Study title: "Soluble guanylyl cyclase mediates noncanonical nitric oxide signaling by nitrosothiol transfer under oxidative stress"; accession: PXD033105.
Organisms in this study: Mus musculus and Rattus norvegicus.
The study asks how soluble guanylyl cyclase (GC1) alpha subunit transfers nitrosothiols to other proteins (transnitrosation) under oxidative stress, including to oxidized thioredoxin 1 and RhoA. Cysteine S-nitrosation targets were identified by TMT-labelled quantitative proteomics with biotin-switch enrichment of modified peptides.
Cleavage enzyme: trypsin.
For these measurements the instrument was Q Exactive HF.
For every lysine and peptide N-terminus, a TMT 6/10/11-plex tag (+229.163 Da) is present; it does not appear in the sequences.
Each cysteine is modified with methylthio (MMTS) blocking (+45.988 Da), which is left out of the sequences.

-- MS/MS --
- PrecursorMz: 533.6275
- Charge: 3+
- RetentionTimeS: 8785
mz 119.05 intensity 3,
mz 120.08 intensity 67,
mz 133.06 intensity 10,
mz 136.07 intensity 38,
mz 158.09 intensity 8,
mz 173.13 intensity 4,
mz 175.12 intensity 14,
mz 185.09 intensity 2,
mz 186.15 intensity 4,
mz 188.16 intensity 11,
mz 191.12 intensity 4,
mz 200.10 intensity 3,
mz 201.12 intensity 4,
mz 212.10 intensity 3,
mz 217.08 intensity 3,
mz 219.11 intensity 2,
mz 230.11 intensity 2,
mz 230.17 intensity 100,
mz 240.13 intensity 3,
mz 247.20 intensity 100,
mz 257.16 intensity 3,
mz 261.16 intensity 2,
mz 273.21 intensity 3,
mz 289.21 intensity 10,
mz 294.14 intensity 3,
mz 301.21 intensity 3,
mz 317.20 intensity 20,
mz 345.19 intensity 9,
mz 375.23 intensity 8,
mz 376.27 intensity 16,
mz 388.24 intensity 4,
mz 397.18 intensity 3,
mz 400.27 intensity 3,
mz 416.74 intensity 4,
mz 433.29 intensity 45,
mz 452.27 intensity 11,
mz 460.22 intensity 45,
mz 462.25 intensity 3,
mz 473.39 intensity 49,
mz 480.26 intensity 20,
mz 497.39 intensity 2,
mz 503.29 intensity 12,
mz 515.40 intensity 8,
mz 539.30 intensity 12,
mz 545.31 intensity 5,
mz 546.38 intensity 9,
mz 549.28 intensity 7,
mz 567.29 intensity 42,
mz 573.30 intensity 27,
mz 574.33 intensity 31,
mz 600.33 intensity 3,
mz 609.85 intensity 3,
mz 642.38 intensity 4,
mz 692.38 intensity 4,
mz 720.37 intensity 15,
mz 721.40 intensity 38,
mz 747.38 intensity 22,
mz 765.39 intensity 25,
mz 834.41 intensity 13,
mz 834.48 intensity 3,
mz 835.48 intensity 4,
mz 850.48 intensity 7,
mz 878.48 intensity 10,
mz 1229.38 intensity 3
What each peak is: 120.08: imm. F; 136.07: imm. Y; 158.09: y1-NH3; 173.13: internal TV-CO; 175.12: y1; 185.09: internal SP; 191.12: internal FA-CO; 200.10: internal AQ; 201.12: internal TV; 212.10: internal QT-H2O; 219.11: internal FA; 230.11: internal QT; 230.17: whole tag; 257.16: y2-NH3; 261.16: internal LF; 289.21: a1; 317.20: b1; 375.23: y3; 452.27: a2; 462.25: b2-H2O; 480.26: b2; 503.29: y4; 539.30: a3; 549.28: b3-H2O; 567.29: b3; 574.33: y5; 721.40: y6; 747.38: b5-H2O; 765.39: b5; 834.48: y7; 850.48: a6; 878.48: b6
Best match: SYSPTLFAQTVR
Confidence: near certain, 99%
Mods: only the fixed ones | Backbone bonds with an ion: 9 of 11 | Residues whose order the peaks leave open: P4-T5, T10-V11